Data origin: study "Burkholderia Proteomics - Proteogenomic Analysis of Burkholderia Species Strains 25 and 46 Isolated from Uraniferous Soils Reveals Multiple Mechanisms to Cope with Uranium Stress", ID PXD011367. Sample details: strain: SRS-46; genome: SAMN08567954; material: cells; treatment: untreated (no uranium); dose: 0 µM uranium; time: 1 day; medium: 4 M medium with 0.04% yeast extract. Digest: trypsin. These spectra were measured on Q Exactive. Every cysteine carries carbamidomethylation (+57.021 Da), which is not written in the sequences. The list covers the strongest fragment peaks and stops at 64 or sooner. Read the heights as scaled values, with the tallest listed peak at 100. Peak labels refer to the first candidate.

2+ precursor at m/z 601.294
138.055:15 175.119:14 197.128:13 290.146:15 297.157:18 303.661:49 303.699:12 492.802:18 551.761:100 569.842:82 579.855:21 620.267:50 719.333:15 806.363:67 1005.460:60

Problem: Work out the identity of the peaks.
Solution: 175.12 y1 | 197.13 b2 | 290.15 y2 | 297.16 int(PAQ) | 551.76 y10^2 | 620.27 y5 | 719.33 y6 | 806.36 y7 | 1005.46 y9

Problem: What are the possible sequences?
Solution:
1. VPAQSVSQDDR (prob. 0.99)

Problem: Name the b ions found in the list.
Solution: b2.

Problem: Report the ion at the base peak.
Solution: The identity of the m/z 551.761 peak is y10^2: the last 10 residues (PAQSVSQDDR), charge 2+.